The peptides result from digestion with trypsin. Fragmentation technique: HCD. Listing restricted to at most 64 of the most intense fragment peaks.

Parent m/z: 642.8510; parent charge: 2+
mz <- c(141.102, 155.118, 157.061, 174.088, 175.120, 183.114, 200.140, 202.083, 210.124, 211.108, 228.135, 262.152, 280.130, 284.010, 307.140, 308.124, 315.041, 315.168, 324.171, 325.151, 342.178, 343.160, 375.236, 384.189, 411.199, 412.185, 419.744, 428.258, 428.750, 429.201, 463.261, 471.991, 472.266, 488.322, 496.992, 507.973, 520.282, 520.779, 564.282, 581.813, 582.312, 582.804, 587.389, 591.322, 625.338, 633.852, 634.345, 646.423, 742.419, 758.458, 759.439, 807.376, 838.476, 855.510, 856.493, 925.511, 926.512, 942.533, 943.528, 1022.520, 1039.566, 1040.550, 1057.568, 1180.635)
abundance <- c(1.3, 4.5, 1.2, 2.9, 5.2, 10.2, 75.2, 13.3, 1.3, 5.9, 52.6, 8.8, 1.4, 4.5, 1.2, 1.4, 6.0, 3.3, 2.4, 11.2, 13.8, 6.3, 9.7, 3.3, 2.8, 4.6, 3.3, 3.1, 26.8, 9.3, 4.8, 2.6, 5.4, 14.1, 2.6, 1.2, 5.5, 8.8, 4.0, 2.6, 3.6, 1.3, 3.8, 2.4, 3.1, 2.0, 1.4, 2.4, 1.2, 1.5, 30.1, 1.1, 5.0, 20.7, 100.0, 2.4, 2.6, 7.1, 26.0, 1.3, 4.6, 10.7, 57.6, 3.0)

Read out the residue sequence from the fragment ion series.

The precursor appears at m/z 642.8510 with charge 2+; its neutral mass is 1283.687 Da.

The y-ion series, read from the C-terminus, with a start of 19.018 (water plus a proton):
y1 175.120: +156.102 = R
y2 262.152: +87.032 = S
y3 375.236: +113.084 = L/I
y4 488.322: +113.086 = L/I
y5 587.389: +99.067 = V
y7 759.439: +172.050 = a mass that would fit D + G
y8 856.493: +97.054 = P
y9 943.528: +87.035 = S
y10 1057.568: +114.040 = N
Mass difference, last y ion to MH+: 227.13 = a mass that would fit A + R, or L/I + N, or Q + V

Starting from a proton (1.007), the b series reads from the N-terminus:
b2 228.135: +227.128 = a mass that would fit A + R, or L/I + N, or Q + V
b3 342.178: +114.043 = N

Result: {227.128}NSP{172.050}VLLSR, incomplete where a mass is shown. L = Leu or Ile.

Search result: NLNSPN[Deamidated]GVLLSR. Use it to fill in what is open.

227.128: NL, 227.127 by calculation
172.050: N[Deamidated]G, 172.048 by calculation
Total: 1283.683 Da calculated, 1283.687 Da from the precursor.

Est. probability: 0.99
Peak assignments:
m/z 856.493: y8
m/z 200.140: a2
m/z 1057.568: y10
m/z 228.135: b2
m/z 759.439: y7
m/z 428.750: y8²⁺
m/z 943.528: y9
m/z 488.322: y4
m/z 342.178: b3
m/z 202.083: int. NS
m/z 325.151: b3-NH3
m/z 1040.550: y10-NH3
m/z 375.236: y3
m/z 262.152: y2
m/z 520.779: y10-NH3²⁺
m/z 211.108: b2-NH3
m/z 520.282: y10-H2O²⁺
m/z 472.266: y9²⁺
m/z 175.120: y1
m/z 838.476: y8-H2O
m/z 463.261: y9-H2O²⁺
m/z 412.185: b4-NH3
m/z 1039.566: y10-H2O
m/z 587.389: y5
m/z 315.168: int. LNS
m/z 419.744: y8-H2O²⁺
m/z 174.088: int. NS-CO
m/z 411.199: b4-H2O
m/z 926.512: y9-H2O 13C
m/z 925.511: y9-H2O
m/z 324.171: b3-H2O
m/z 633.852: prec-H2O²⁺
m/z 210.124: b2-H2O
m/z 742.419: y7-NH3